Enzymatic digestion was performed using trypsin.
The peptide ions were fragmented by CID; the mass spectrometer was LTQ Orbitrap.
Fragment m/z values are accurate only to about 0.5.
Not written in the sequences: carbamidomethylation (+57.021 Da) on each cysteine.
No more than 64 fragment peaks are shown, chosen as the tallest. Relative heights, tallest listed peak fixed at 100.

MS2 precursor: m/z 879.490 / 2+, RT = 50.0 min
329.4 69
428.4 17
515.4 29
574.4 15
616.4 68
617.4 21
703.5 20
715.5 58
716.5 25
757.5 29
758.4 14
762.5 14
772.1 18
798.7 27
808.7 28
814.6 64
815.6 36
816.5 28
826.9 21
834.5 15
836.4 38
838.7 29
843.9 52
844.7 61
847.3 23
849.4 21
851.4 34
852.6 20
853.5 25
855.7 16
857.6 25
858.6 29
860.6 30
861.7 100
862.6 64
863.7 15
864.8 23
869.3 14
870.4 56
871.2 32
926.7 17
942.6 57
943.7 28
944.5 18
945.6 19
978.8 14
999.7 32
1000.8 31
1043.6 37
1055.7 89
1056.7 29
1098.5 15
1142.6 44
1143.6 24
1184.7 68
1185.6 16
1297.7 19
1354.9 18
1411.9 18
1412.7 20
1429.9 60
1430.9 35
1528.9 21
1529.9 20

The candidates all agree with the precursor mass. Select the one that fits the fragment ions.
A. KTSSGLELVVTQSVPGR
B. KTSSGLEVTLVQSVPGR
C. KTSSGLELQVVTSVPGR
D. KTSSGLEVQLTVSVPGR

KTSSGLELQVVTSVPGR, candidate C. The b and y ion matches total 16 for A, 14 for B, 19 for C and 14 for D.

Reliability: very high
Labelled peaks:
329.4  y3
428.4  y4
515.4  y5
574.4  b6
616.4  y6
617.4  y6 M+1
703.5  b7
715.5  y7
716.5  y7 M+1
814.6  y8
815.6  y8 M+1
870.4  parent-H2O++
942.6  y9
943.7  y9 M+1
1043.6  b10
1055.7  y10
1056.7  y10 M+1
1142.6  b11
1143.6  b11 M+1
1184.7  y11
1185.6  y11 M+1
1297.7  y12
1354.9  y13
1411.9  b14-H2O
1412.7  b14-NH3
1429.9  b14
1430.9  b14 M+1
1528.9  y15
1529.9  y15 M+1